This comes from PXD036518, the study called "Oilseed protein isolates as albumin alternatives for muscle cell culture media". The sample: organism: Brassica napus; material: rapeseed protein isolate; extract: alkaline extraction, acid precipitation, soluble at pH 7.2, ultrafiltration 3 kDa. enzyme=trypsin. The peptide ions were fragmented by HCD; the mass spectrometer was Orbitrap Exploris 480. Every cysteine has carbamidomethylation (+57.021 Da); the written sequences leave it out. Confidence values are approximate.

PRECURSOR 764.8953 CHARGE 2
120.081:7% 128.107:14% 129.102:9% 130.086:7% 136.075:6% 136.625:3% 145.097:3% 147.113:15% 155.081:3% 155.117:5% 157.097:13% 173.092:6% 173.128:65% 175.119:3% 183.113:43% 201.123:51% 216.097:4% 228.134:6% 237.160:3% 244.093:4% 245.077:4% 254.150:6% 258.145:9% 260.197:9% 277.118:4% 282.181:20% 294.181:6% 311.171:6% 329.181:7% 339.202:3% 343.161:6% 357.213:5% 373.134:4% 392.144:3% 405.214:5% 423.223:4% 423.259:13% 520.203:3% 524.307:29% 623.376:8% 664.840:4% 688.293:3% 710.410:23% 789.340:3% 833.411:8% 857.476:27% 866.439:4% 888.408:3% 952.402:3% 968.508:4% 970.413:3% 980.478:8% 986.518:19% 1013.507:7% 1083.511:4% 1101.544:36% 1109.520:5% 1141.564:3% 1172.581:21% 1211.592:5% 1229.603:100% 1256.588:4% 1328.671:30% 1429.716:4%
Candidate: VTVGADEFSVTYIK
Match confidence: 0.50
Also possible: VTVGADEFSVTYLK - 0.50
Measured neutral mass: 1527.776 Da
Assigned peaks (first sequence):
imm. F: 120.08
y1-H2O: 129.10
y1-NH3: 130.09
imm. Y: 136.08
y1: 147.11
int VG: 157.10
a2: 173.13
b2-H2O: 183.11
b2: 201.12
int VGA: 228.13
int GAD: 244.09
int DE: 245.08
int TVG: 258.15
y2: 260.20
int EF: 277.12
b3-H2O: 282.18
int TVGA: 329.18
b4-H2O: 339.20
int VGAD: 343.16
b4: 357.21
int GADE: 373.13
int DEF: 392.14
y3: 423.26
y4: 524.31
y5: 623.38
y12++: 664.84
y6: 710.41
y7: 857.48
b9-H2O: 888.41
y8-H2O: 968.51
y8: 986.52
y9: 1101.54
y10: 1172.58
y11-H2O: 1211.59
y11: 1229.60
y12: 1328.67
y13: 1429.72